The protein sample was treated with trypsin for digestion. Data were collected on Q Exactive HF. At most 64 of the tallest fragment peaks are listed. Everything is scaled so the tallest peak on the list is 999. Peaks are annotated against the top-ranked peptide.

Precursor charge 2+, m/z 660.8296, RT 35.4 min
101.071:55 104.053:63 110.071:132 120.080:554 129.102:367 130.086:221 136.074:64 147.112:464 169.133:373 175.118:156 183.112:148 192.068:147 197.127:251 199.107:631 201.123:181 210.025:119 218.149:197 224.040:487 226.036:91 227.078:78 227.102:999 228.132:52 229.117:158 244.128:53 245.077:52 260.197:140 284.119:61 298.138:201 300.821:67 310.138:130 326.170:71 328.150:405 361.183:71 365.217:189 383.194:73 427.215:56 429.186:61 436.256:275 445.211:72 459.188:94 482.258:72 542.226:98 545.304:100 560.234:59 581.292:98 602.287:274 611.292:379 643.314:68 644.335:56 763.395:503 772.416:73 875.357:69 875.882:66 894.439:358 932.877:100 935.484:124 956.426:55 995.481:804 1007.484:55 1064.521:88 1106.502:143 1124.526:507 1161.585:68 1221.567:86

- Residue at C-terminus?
  Residue: lysine (K).

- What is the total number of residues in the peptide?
  Residues: 12.

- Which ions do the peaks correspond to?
  147.112 is y1 | 218.149 is y2 | 365.217 is y3 | 436.256 is y4 | 763.395 is y7 | 894.439 is y8 | 995.481 is y9 | 1124.526 is y10 | 1221.567 is y11 | 611.292 is y11^2+ | 197.127 is b2 | 326.170 is b3 | 427.215 is b4 | 956.426 is b9 | 129.102 is y1-H2O | 130.086 is y1-NH3 | 201.123 is y2-NH3 | 644.335 is y6-H2O | 1106.502 is y10-H2O | 602.287 is y11-H2O^2+ | 169.133 is a2 | 199.107 is internal TP | 227.102 is internal PE | 298.138 is internal PEA | 310.138 is internal PET-H2O | 328.150 is internal PET | 459.188 is internal PETM | 560.234 is internal PETMT | 104.053 is Imm-M | 120.080 is Imm-F

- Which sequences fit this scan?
  * VPETMTPEAFAK [high]
Looks chimeric with: GTPEYNIALGER [z=2] - 175.118 is y1 | 361.183 is y3 | 545.304 is y5 | 935.484 is y8 | 1161.585 is y10